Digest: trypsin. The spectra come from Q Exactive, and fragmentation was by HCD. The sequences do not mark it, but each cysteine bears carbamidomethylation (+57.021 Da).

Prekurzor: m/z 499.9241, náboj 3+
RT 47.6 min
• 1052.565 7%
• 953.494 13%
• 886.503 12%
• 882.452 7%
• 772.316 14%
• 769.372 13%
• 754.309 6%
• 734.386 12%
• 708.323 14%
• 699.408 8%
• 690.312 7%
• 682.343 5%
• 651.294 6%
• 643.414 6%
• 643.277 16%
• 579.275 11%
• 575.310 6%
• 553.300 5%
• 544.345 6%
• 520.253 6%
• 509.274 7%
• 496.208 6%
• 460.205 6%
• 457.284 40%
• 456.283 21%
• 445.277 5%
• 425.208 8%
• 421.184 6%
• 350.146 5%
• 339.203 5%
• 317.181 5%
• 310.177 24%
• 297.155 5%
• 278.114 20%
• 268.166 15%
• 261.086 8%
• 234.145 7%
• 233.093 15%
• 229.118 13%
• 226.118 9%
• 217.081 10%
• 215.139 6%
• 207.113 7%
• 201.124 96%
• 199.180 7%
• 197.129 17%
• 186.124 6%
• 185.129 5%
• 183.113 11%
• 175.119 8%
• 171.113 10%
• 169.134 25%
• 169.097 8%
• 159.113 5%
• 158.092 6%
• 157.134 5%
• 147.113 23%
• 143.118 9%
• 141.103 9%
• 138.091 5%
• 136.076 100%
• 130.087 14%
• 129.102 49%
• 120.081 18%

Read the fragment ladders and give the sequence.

Neutral mass 1496.750 Da (precursor m/z 499.9241, 3+).

From the C-terminus, the y series, with water plus one proton (19.018) as its origin:
y1 147.113: +128.095 = K
y2 310.177: +163.064 = Y
y3 425.208: +115.031 = D
y4 553.300: +128.092 = K
y5 682.343: +129.043 = E
y6 769.372: +87.029 = S
y7 882.452: +113.080 = L/I
y8 953.494: +71.042 = A
y9 1052.565: +99.071 = V
Step from the last y ion to MH+: 445.19 = a gap, not read here

Putting the steps together: (445.19 Da)VALSEKDYK. This is not a full sequence. Each L may be isoleucine.

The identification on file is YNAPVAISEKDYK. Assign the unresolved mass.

Gap 445.19 -> YNAP (445.196)
Peptide mass: 1496.751 Da (calculated).

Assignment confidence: firm
Peak labels: 147.11 y1, 310.18 y2, 425.21 y3, 553.30 y4, 682.34 y5, 769.37 y6, 882.45 y7, 953.49 y8, 1052.57 y9, 575.31 y10++, 278.11 b2, 129.10 y1-H2O, 130.09 y1-NH3, 261.09 b2-NH3, 268.17 int APV, 339.20 int APVA, 460.21 int SEKD, 136.08 imm Y